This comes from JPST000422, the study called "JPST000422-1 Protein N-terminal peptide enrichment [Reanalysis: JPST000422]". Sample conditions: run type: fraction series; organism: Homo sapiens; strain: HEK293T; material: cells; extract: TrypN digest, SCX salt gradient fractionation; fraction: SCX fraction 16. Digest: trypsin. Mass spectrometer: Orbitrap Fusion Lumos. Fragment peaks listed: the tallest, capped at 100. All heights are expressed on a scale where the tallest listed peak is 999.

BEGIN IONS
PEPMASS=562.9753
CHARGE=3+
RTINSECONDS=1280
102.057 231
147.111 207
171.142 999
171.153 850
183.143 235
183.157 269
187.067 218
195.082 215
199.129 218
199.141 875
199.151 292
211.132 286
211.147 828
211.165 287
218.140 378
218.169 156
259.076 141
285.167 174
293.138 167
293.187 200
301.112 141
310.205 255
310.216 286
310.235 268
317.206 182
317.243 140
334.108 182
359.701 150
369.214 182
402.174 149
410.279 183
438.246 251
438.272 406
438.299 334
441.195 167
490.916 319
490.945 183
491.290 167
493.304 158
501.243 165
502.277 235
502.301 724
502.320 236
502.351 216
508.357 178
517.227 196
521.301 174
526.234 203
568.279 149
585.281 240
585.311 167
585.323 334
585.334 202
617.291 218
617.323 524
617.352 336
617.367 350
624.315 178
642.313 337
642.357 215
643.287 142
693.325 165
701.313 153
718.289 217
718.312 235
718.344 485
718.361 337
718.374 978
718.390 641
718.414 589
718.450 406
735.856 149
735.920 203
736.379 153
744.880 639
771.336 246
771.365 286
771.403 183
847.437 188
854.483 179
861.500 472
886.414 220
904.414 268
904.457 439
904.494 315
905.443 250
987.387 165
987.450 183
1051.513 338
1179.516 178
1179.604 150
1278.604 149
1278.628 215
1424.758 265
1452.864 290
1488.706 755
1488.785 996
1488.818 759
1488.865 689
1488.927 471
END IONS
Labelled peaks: 147.111 y1 +K, 317.206 y3 +VA, 502.301 y5 +AN, 617.323 y6 +D, 718.374 y7 +T, 359.701 y7 2+, 847.437 y8 +E, 904.457 y9 +G, 1051.513 y10 +M[Oxidation], 526.234 y10 2+, 1179.516 y11 +Q, 1278.604 y12 +V, 1488.706 y14 +PL, 744.880 y14 2+, 199.141 b2 +VV, 508.357 b5 +PLV, 886.414 y9-H2O, 517.227 y10-H2O 2+, 1424.758 y14-CH4SO, 735.856 y14-H2O 2+, 736.379 y14-NH3 2+, 171.153 a2, 301.112 int DAN, 310.216 int VPL, 334.108 int M[Oxidation]GE, 438.272 int PLVQ, 585.311 int PLVQM[Oxidation], 102.057 imm E
Leading candidate: VVPLVQM[Oxidation]GETDANVAK - 99%
Calculated mass: 1685.8658 Da; Precursor mass error: +22.6 ppm; Bonds covered: 11 of 15; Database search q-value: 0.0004; Measured neutral mass: 1685.904 Da; Stretches of unproven order: P3-L4, A12-N13, V14-A15